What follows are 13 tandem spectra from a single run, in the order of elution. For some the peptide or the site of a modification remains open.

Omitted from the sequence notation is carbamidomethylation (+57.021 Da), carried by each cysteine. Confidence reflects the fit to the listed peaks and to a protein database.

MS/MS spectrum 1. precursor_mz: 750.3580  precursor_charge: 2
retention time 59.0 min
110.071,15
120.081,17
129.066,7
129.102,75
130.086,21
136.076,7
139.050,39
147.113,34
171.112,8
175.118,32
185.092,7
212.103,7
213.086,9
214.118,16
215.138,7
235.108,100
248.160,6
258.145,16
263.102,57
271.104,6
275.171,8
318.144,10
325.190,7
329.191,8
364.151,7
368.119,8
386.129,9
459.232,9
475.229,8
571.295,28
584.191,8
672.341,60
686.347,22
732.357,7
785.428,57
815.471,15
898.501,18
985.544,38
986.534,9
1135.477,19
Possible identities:
#1 [Acetyl]-GGNDESLLTGNAGPR | 65%
Peak identities:
129.07,a2
139.05,b2-H2O
175.12,y1
271.10,b3
329.19,y3
368.12,b4-H2O
386.13,b4
571.30,y6
584.19,b6-H2O
672.34,y7
785.43,y8
898.50,y9
985.54,y10

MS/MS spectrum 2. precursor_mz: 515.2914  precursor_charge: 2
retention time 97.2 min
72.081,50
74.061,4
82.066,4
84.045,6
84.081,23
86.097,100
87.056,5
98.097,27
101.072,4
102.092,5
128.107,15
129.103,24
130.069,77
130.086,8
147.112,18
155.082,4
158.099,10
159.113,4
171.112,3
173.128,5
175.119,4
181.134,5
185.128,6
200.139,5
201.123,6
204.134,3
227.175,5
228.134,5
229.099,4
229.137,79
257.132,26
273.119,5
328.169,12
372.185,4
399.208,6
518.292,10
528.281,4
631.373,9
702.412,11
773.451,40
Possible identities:
#1 [Delta:H(2)C(2)]-VMAALSNAVK | 85%
PTMs: an acetaldehyde adduct on the N-terminus | Cleavages seen: 5 of 9
Peak identities:
72.08,imm. V
84.08,imm. K-NH3
86.10,imm. L/I
87.06,imm. N
98.10,a1
129.10,y1-H2O
130.09,y1-NH3
147.11,y1
171.11,internal AV
173.13,internal LS-CO
185.13,internal AL
201.12,internal LS
229.14,a2
257.13,b2
273.12,internal SNA
328.17,b3
372.19,internal SNAV
399.21,b4
518.29,y5
631.37,y6
702.41,y7
773.45,y8

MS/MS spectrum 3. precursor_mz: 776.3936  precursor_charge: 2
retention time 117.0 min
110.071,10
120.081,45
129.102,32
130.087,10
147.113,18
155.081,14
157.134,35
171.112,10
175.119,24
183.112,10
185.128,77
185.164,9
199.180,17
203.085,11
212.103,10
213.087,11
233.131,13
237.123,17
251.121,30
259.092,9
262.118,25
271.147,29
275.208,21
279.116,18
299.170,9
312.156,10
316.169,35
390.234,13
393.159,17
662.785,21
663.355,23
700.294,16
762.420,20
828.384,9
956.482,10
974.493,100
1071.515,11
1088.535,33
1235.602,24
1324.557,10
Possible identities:
#1 LAMFNPDVSWDKK as its M+1 isotope | 99%
PTMs: none | Formula: C71H107N17O20S | Cleavages seen: 8 of 12
Peak identities:
120.08,imm. F
129.10,y1-H2O
130.09,y1-NH3
147.11,y1
157.13,a2
185.13,b2
203.09,internal AM
212.10,internal NP
213.09,internal PD
251.12,internal MF-CO
262.12,internal FN
275.21,y2
279.12,internal MF
312.16,internal PDV
316.17,b3
390.23,y3
393.16,internal MFN
700.29,internal PDVSWD
762.42,y6
956.48,y8-H2O
974.49,y8
1071.52,y9-NH3
1088.54,y9
1235.60,y10

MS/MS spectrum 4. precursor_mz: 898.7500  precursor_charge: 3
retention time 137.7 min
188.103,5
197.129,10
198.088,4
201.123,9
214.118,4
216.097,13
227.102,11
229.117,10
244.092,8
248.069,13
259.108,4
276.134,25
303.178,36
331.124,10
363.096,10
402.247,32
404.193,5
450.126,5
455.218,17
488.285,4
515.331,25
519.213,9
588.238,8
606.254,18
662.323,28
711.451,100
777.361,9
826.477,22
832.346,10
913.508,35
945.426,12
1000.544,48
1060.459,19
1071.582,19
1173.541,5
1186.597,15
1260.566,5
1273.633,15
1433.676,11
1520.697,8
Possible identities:
#1 FQQDSPEIDLSCSDASSDPVLVQR as its M+1 isotope | 99%
PTMs: only the fixed ones | Formula: C112H177N31O44S | Cleavages seen: 19 of 23
Peak identities:
197.13,internal PV
201.12,internal LS
216.10,internal QD-CO
227.10,internal PE
229.12,internal ID
244.09,internal QD
248.07,internal SC
259.11,b2-NH3
276.13,b2
303.18,y2
331.12,internal QDS
363.10,internal CSD
402.25,y3
404.19,b3
450.13,internal SCSD
515.33,y4
519.21,b4
588.24,b5-H2O
606.25,b5
711.45,y6
826.48,y7
832.35,b7
913.51,y8
945.43,b8
1000.54,y9
1060.46,b9
1071.58,y10
1173.54,b10
1186.60,y11
1260.57,b11
1273.63,y12
1433.68,y13
1520.70,y14

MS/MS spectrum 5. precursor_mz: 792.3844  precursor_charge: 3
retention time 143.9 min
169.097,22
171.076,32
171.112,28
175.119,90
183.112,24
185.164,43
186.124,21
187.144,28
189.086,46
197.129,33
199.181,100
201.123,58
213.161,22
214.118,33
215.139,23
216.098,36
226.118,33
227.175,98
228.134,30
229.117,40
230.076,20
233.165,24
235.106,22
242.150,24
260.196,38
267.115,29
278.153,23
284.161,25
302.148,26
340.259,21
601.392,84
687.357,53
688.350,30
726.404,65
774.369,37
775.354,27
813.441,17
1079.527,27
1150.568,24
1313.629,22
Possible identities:
#1 STIDNSTTIQYAGLM[Oxidation]HSFIMK as its M+1 isotope | 75%
#2 STIDN[Deamidated]STTIQYAGLM[Oxidation]HSFIMK | 10%
Either deamidation, or the instrument picked a heavier isotope.
Peak identities, assuming the first:
171.08,b2-H2O
189.09,b2
278.15,y2
284.16,b3-H2O
1079.53,y9
1150.57,y10
1313.63,y11

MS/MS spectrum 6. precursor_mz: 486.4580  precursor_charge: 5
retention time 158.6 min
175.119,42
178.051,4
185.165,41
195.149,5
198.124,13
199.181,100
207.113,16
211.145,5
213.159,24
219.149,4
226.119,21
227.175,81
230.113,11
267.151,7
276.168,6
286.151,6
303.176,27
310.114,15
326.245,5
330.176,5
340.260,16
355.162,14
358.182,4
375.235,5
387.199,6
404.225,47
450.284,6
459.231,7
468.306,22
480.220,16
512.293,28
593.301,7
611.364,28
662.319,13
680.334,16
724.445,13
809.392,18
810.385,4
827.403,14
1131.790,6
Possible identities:
#1 DGHLGISFVPQEVGEHLVHVTR as its M+2 isotope | 98%
PTMs: none | Formula: C108H168N32O32 | Cleavages seen: 11 of 21
Peak identities:
175.12,y1
276.17,y2
310.11,b3
355.16,internal PQE
375.24,y3
480.22,b5
512.29,y4
593.30,b6
611.36,y5
662.32,b7-H2O
680.33,b7
724.45,y6
809.39,b8-H2O
827.40,b8

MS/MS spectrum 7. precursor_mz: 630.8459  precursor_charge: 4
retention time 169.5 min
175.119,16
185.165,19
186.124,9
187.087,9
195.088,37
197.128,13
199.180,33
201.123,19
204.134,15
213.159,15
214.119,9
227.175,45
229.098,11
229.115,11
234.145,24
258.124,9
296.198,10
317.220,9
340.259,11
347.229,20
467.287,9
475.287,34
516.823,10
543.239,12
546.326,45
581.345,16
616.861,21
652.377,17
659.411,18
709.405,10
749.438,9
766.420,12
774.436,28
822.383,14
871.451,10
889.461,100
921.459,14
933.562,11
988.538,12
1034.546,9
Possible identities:
#1 GHGKKVAAALVEAANNVDDLAGALSK as its M+1 isotope | 99%
PTMs: none | Formula: C108H183N33O36 | Cleavages seen: 16 of 25
Peak identities:
185.17,internal LV-CO
186.12,internal GK
195.09,b2
201.12,y4-NH3 2+
213.16,internal LV
214.12,internal NV
234.15,y2
347.23,y3
467.29,b10 2+
475.29,y5
516.82,b11 2+
546.33,y6
581.35,b12 2+
616.86,b13 2+
652.38,b14 2+
659.41,y7
709.41,b15 2+
749.44,b8
766.42,b16 2+
774.44,y8
871.45,y9-H2O
889.46,y9
933.56,b10
988.54,y10

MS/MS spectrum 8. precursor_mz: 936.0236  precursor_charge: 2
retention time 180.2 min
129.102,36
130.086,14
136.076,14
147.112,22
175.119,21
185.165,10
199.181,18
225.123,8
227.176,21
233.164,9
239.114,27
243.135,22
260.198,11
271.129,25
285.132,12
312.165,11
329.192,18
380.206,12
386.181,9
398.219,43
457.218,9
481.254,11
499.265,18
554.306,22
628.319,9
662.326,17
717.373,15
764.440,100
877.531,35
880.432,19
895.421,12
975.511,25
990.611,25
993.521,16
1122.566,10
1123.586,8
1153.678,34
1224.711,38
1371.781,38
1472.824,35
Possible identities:
#1 IFHTFAYLIPLPQPGR as its M+1 isotope | 99%
PTMs: none | Formula: C92H136N22O20 | Cleavages seen: 10 of 15
Peak identities:
136.08,imm. Y
175.12,y1
199.18,internal LI-CO
227.18,internal LI
233.16,a2
239.11,internal HT
285.13,internal FH
312.17,y3-NH3
329.19,y3
380.21,b3-H2O
386.18,internal FHT
398.22,b3
457.22,internal HTFA
481.25,b4-H2O
499.27,b4
554.31,y5
628.32,b5-H2O
717.37,b6
764.44,y7
877.53,y8
880.43,b7
975.51,b8-H2O
990.61,y9
993.52,b8
1153.68,y10
1224.71,y11
1371.78,y12
1472.82,y13

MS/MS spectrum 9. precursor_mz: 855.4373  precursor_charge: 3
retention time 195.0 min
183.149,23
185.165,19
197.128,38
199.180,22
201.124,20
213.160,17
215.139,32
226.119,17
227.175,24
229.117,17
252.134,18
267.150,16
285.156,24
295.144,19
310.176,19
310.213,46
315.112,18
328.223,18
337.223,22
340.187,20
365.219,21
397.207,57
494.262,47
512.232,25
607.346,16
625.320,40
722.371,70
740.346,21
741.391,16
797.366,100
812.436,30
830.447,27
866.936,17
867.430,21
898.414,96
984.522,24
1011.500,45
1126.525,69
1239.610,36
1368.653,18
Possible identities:
#1 LTLVCATAPGPLELDLTGDLDSYK as its M+2 isotope | 99%
PTMs: only the fixed ones | Formula: C113H184N26O39S | Cleavages seen: 15 of 23
Peak identities:
185.17,internal LV-CO
197.13,b2-H2O
201.12,internal LD-CO
213.16,internal LV
215.14,b2
226.12,internal APG
229.12,internal LD
252.13,internal PGP
310.18,y2
310.21,b3-H2O
328.22,b3
340.19,internal PLE
365.22,internal PGPL
397.21,y3
494.26,internal PGPLE
512.23,y4
607.35,internal PGPLEL
625.32,y5
740.35,y6
741.39,b7-H2O
797.37,y7
812.44,b8-H2O
830.45,b8
866.94,y16 2+
867.43,y16 2+ iso1
898.41,y8
984.52,b10
1011.50,y9
1126.53,y10
1239.61,y11
1368.65,y12

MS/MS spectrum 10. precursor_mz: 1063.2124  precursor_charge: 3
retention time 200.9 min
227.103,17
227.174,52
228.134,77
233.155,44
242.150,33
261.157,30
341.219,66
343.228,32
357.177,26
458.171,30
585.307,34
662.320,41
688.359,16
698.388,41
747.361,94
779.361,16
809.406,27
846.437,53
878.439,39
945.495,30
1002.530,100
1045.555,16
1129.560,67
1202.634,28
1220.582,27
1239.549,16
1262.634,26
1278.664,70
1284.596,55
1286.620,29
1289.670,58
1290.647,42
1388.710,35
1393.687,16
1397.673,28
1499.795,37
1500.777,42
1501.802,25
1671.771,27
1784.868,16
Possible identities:
#1 SGLPMVLSGSAEPCAQLVVSSIGVVGTAEQNK as its M+2 isotope | 85%
PTMs: only the fixed ones | Formula: C135H229N37O47S2 | Cleavages seen: 10 of 31
Peak identities:
261.16,y2
341.22,internal QLV
458.17,internal AEPC
585.31,b6
698.39,b7
747.36,y7
846.44,y8
945.50,y9
1002.53,y10
1129.56,b12
1202.63,y12
1289.67,y13

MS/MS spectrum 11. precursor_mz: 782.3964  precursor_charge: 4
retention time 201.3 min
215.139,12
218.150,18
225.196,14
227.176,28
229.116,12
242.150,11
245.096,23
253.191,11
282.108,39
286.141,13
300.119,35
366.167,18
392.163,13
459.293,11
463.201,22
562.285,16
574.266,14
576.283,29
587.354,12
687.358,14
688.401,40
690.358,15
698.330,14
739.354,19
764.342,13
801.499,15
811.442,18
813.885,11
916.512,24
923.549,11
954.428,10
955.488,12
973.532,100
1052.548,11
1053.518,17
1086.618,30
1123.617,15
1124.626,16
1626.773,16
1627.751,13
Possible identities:
#1 PM[Oxidation]FAIYTNVCKDAVPDSLLGDLTQQLAK as its M+2 isotope | 90%
#2 P[Oxidation]MFAIYTNVCKDAVPDSLLGDLTQQLAK as its M+2 isotope | 5%
Positional isomers that this scan does not fully resolve.
PTMs: oxidation on M2 | Formula: C138H222N34O44S2 | Cleavages seen: 17 of 27
Peak identities, assuming the first:
215.14,internal LT
218.15,y2
227.18,internal LL
229.12,internal DL
242.15,internal QL
245.10,b2
282.11,internal PDS-H2O
286.14,internal DAV
300.12,internal PDS
392.16,b3
459.29,y4
463.20,b4
576.28,b5
587.35,y5
688.40,y6
739.35,b6
764.34,b13 2+
801.50,y7
813.89,b14 2+
916.51,y8
954.43,b8
973.53,y9
1053.52,b9
1086.62,y10
1626.77,b14

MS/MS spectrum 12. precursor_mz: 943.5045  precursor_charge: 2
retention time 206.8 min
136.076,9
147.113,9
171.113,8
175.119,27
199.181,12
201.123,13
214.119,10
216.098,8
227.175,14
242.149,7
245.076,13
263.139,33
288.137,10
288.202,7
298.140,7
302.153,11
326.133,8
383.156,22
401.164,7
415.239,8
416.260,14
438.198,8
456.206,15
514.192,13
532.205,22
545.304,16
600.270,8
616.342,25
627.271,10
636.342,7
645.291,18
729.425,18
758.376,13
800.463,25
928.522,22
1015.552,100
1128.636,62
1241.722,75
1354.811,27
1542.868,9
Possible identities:
#1 EDVGMILISQALAEQIR | 99%
PTMs: none | Formula: C81H140N22O27S | Cleavages seen: 15 of 16
Peak identities:
175.12,y1
199.18,internal IL-CO
201.12,internal IS
216.10,internal SQ
227.18,internal IL
242.15,internal QI
245.08,b2
288.14,internal VGM
288.20,y2
302.15,internal GMI
326.13,b3-H2O
383.16,b4-H2O
401.16,b4
415.24,internal GMIL
416.26,y3
514.19,b5-H2O
532.21,b5
545.30,y4
616.34,y5
645.29,b6
729.43,y6
758.38,b7
800.46,y7
928.52,y8
1015.55,y9
1128.64,y10
1241.72,y11
1354.81,y12
1542.87,y14

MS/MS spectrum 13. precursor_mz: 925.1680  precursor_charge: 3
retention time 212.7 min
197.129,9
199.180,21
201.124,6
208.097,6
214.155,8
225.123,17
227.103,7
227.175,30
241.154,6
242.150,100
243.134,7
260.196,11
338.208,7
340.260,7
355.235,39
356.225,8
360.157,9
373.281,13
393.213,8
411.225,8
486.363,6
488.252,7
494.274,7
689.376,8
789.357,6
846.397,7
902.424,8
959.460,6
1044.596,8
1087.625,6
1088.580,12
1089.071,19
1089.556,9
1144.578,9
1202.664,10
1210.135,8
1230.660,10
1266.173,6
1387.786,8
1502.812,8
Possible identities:
#1 LQLLEPFDKWDGKDLEDMLILIK as its M+1 isotope | 90%
PTMs: none | Formula: C129H206N28O37S | Cleavages seen: 10 of 22
Peak identities:
199.18,internal LL-CO
214.16,a2
225.12,b2-NH3
227.10,internal EP
227.18,internal LL
242.15,b2
243.13,internal LE
260.20,y2
338.21,b3-NH3
340.26,internal LIL
355.24,b3
360.16,internal PFD
373.28,y3
486.36,y4
488.25,internal PFDK
789.36,internal PFDKWD
1087.63,y9
1088.58,y18 2+
1144.58,y19-NH3 2+
1202.66,y10
1266.17,y21 2+
1387.79,y12
1502.81,y13

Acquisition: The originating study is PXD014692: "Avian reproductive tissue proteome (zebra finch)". Sample source (organism): Taeniopygia guttata. Sample details: run type: fraction series; extract: RIPA buffer protein extract, SDS-PAGE in-gel tryptic digest. Protein cleavage by trypsin. Spectra were recorded on Q Exactive using HCD fragmentation.